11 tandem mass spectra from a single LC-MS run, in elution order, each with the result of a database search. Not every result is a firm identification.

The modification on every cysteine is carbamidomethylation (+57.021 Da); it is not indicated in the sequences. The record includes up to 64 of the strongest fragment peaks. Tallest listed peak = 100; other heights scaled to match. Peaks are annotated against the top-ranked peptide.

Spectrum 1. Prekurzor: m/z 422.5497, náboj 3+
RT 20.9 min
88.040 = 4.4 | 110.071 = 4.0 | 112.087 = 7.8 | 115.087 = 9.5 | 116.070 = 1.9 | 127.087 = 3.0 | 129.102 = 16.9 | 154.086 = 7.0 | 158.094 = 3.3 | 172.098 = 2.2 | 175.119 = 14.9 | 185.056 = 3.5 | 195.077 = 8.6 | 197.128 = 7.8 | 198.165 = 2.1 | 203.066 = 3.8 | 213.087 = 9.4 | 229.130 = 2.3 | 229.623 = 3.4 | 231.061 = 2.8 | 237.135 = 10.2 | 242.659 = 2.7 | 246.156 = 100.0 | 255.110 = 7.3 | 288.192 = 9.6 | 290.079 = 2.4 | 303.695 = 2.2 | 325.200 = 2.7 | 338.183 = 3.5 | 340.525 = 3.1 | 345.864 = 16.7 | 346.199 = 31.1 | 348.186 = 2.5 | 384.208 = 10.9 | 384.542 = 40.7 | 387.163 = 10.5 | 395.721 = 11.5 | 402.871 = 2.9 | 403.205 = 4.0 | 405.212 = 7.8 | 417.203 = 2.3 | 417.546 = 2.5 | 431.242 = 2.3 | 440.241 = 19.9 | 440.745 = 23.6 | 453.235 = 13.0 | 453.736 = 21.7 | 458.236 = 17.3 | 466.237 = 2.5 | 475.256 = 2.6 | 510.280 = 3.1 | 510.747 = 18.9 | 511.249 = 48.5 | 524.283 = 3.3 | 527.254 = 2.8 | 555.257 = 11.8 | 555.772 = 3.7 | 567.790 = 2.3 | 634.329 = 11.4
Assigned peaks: no assignments
Candidate peptides: no confident match
Measured neutral mass: 1264.627 Da

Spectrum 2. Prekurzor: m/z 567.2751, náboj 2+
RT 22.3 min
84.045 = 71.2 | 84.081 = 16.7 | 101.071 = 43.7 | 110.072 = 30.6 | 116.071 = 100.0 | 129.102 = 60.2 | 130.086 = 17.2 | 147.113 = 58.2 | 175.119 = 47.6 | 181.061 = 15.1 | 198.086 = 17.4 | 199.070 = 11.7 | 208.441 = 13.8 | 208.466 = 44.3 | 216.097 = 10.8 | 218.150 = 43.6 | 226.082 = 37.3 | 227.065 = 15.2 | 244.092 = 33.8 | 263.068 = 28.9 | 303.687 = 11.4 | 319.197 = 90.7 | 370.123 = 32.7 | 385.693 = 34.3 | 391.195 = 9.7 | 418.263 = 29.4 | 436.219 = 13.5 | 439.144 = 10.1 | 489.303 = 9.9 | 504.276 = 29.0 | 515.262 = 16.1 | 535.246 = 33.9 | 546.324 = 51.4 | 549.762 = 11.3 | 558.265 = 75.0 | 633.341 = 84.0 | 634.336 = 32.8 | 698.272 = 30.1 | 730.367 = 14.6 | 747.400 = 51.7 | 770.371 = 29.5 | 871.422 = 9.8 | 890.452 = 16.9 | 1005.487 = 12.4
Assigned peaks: no assignments
Candidate peptides: no peptide assigned
Measured neutral mass: 1132.536 Da

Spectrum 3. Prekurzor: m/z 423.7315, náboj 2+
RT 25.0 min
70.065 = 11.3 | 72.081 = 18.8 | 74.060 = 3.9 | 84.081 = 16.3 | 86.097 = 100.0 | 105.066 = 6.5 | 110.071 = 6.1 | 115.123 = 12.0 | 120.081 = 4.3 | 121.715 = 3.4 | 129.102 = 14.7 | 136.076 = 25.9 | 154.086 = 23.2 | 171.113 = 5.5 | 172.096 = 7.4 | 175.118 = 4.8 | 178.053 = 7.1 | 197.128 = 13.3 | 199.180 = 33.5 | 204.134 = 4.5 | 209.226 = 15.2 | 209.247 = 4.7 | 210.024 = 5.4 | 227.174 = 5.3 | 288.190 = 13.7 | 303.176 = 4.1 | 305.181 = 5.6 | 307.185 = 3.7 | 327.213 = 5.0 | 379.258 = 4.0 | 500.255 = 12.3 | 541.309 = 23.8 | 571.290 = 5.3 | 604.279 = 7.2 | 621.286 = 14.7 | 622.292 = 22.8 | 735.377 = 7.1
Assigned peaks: no assignments
Candidate peptides: none found
Measured neutral mass: 845.448 Da

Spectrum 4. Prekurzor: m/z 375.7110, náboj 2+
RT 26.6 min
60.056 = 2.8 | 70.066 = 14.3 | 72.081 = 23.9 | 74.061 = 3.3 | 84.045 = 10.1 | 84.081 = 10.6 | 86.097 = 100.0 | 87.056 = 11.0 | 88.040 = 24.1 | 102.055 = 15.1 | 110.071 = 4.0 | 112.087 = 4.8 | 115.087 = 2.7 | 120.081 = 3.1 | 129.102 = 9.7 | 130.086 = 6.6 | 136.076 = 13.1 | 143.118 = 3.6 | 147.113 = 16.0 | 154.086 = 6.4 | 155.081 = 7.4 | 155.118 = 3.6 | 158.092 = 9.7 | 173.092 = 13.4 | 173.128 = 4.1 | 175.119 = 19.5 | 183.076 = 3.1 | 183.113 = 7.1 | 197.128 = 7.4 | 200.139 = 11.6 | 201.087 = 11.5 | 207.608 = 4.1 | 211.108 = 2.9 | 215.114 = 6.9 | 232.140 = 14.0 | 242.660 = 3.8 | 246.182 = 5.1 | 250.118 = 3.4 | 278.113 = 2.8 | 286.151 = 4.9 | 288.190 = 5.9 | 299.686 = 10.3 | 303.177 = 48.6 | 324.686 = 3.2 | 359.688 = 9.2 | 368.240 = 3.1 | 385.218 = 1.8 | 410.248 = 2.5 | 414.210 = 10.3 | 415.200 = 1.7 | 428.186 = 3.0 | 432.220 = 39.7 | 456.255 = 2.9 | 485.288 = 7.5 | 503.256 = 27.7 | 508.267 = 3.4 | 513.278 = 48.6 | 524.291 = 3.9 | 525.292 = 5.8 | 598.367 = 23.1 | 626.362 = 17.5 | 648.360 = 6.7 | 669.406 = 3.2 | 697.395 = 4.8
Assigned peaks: no assignments
Candidate peptides: no confident match
Measured neutral mass: 749.407 Da

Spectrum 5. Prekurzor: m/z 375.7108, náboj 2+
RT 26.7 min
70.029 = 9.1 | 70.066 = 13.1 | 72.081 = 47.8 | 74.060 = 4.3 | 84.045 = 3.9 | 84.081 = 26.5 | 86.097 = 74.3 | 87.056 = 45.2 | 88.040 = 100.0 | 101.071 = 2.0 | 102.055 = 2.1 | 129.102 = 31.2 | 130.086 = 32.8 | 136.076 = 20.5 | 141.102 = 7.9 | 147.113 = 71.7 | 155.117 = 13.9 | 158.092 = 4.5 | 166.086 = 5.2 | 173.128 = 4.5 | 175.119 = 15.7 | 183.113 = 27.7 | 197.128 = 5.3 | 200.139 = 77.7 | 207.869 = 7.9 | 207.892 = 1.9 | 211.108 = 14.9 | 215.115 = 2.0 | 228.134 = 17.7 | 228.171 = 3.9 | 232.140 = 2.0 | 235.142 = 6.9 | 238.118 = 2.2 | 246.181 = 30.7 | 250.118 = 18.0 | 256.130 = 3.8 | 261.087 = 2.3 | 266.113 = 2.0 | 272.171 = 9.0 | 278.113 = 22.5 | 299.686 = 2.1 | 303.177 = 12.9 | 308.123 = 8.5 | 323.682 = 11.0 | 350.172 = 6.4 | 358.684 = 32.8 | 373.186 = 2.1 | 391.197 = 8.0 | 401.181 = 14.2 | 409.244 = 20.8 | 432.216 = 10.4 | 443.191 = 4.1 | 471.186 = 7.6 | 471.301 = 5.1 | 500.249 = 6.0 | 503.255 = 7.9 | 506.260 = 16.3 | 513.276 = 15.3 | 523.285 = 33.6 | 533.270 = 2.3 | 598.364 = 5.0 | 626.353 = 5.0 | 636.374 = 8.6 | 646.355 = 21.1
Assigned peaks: no assignments
Candidate peptides: unidentified
Measured neutral mass: 749.407 Da

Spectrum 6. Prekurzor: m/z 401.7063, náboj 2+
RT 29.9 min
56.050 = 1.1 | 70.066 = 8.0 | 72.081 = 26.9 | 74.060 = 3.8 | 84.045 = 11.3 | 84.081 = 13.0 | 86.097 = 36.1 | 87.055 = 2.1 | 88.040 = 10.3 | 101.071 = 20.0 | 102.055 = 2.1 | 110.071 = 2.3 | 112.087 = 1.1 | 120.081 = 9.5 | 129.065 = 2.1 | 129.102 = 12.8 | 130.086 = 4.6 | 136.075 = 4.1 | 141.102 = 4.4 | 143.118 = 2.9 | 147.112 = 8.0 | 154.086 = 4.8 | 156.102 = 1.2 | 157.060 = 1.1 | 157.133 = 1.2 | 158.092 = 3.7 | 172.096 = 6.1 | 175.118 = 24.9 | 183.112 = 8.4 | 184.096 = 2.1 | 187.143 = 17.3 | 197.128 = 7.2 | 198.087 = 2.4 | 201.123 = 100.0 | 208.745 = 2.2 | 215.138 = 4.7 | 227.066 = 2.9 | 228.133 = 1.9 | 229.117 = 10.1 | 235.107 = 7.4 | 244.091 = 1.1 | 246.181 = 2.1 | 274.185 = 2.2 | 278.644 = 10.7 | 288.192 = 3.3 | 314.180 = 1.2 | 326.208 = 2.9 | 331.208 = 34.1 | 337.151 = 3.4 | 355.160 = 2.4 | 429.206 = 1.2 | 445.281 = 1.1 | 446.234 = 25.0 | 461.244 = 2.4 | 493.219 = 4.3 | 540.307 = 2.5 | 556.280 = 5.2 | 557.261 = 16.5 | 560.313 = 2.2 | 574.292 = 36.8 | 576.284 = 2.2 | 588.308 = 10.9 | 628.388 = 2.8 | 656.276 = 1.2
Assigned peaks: {"175.118": "y1", "274.185": "y2", "331.208": "y3", "446.234": "y4", "574.292": "y5", "229.117": "b2", "158.092": "y1-17", "314.180": "y3-17", "429.206": "y4-17", "556.280": "y5-18", "557.261": "y5-17", "278.644": "y5-18(2+)", "88.040": "a1", "201.123": "a2", "244.091": "QD internal", "72.081": "immonium V", "84.045": "immonium Q-17", "86.097": "immonium L/I", "101.071": "immonium Q", "112.087": "immonium R-17"}
Candidate peptides: {"DLQDGVR": "probable"}
Matched intensity: 66%
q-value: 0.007
Protein match: Sulfurtransferase (RAM_46225, A0A9R0P7P1)
Position in protein: 50-56
Measured neutral mass: 801.398 Da

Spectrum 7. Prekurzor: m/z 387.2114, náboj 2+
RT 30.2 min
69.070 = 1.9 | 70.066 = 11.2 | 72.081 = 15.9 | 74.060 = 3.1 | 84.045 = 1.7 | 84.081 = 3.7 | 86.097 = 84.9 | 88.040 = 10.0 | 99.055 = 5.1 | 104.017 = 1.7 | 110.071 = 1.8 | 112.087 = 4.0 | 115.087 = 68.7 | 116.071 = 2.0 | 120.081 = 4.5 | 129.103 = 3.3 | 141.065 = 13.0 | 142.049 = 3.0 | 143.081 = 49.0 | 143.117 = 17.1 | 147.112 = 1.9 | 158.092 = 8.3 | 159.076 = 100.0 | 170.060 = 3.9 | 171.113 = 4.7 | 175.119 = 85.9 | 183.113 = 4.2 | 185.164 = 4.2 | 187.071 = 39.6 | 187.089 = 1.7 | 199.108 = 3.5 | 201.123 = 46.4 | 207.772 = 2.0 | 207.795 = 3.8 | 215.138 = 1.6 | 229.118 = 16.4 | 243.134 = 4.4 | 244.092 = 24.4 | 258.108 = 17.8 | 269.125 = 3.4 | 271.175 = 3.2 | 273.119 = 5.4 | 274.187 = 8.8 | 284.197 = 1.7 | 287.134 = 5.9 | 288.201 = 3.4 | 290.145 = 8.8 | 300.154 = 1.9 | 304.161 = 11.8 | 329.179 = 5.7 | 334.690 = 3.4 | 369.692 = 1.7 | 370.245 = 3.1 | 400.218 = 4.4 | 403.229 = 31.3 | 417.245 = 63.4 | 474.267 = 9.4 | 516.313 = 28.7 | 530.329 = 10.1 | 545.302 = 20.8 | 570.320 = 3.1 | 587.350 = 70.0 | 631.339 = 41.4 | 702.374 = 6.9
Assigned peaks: {"175.119": "y1", "290.145": "y2", "403.229": "y3", "516.313": "y4", "631.339": "y5", "702.374": "y6", "143.081": "b2", "258.108": "b3", "158.092": "y1-17", "273.119": "y2-17", "115.087": "a2", "159.076": "AD-28 internal", "187.071": "AD internal", "201.123": "DL-28 internal", "229.118": "DL internal", "300.154": "ADL internal", "86.097": "immonium L/I", "88.040": "immonium D", "112.087": "immonium R-17"}
Candidate peptides: {"AADLLDR": "probable"}
Matched intensity: 63%
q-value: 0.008
Measured neutral mass: 772.408 Da

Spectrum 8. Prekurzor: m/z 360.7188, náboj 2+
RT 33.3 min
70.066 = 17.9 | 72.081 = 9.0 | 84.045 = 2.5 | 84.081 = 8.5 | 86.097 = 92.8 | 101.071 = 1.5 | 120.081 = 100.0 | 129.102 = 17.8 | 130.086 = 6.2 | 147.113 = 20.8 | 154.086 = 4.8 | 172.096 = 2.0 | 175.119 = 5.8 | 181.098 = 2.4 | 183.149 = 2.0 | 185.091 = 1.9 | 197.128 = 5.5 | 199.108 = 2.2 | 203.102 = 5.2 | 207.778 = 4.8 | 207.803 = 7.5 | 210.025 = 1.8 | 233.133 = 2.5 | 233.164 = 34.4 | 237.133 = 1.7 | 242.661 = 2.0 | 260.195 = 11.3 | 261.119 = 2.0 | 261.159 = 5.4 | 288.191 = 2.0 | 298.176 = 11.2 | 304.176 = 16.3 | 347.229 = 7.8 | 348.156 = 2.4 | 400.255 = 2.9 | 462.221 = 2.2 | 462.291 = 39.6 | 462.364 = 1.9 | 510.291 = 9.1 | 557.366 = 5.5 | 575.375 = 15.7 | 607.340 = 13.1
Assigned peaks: no assignments
Candidate peptides: no confident match
Measured neutral mass: 719.423 Da

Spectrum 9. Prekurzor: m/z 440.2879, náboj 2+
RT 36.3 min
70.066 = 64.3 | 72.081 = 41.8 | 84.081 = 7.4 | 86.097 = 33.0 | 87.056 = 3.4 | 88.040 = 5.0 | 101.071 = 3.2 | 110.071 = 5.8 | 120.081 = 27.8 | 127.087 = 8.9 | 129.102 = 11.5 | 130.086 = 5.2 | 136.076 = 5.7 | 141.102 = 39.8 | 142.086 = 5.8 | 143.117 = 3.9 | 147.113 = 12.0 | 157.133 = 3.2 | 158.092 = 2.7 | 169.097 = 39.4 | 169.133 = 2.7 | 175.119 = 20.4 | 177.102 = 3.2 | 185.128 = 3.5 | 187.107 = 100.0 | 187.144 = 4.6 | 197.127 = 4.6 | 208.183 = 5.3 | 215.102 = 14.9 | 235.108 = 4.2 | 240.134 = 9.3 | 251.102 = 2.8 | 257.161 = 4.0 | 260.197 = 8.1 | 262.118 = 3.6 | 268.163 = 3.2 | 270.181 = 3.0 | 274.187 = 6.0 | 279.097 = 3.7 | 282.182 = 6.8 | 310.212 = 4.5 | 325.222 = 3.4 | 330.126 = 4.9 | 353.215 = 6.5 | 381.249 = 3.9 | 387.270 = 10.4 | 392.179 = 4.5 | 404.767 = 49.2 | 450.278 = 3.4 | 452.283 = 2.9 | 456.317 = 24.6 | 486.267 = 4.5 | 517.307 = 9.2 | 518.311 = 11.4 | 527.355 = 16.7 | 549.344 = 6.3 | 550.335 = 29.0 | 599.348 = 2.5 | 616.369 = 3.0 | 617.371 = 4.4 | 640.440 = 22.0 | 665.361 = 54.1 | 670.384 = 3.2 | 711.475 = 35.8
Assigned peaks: {"147.113": "y1", "260.197": "y2", "456.317": "y4", "527.355": "y5", "640.440": "y6", "711.475": "y7", "404.767": "y8(2+)", "169.097": "b2", "240.134": "b3", "353.215": "b4", "129.102": "y1-18", "130.086": "y1-17", "141.102": "a2", "325.222": "a4", "157.133": "AL-28 internal", "169.133": "PV-28 internal", "185.128": "AL internal", "197.127": "PV internal", "268.163": "APV internal", "282.182": "PAL internal", "310.212": "PVL internal", "381.249": "LAPV internal", "70.066": "immonium P", "72.081": "immonium V", "84.081": "immonium K-17", "86.097": "immonium L/I"}
Candidate peptides: {"APALAPVLK": "secure"}
Matched intensity: 54%
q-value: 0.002
Protein match: Hydrolase (RAM_39420, A0A9R0P4U0)
Position in protein: 251-259
Measured neutral mass: 878.561 Da

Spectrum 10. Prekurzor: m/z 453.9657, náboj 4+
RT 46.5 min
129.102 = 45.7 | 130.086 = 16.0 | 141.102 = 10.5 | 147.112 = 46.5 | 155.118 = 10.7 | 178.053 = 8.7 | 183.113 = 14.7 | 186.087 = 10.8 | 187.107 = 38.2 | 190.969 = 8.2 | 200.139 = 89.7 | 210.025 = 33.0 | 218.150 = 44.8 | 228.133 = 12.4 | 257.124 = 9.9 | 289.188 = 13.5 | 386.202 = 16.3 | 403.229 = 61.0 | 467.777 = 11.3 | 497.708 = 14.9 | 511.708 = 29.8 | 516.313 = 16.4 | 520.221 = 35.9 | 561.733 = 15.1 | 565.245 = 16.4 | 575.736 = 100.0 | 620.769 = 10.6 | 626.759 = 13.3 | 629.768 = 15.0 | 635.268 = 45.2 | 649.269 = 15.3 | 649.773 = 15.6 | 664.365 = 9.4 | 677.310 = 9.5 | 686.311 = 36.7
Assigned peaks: no assignments
Candidate peptides: unidentified
Measured neutral mass: 1811.834 Da

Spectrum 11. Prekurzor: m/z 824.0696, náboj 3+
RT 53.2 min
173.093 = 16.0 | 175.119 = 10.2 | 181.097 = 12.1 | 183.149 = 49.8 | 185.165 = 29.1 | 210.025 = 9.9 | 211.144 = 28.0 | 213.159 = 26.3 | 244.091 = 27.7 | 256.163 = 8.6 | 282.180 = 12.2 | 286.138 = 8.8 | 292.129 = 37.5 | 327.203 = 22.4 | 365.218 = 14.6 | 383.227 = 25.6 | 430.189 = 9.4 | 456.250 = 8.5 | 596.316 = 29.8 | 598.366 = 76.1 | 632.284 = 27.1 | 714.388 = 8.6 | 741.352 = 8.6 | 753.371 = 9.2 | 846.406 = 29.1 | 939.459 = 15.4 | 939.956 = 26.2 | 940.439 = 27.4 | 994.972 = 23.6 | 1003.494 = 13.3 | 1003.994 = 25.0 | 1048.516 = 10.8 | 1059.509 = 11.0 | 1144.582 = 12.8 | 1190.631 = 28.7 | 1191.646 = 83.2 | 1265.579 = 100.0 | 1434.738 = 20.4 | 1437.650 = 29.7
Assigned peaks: no assignments
Candidate peptides: unassigned
Measured neutral mass: 2469.187 Da

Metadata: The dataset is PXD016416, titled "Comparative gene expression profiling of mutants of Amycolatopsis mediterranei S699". The specimen is from Amycolatopsis mediterranei S699. Experimental condition: material: cells. The protease here was trypsin. MS used: Q Exactive.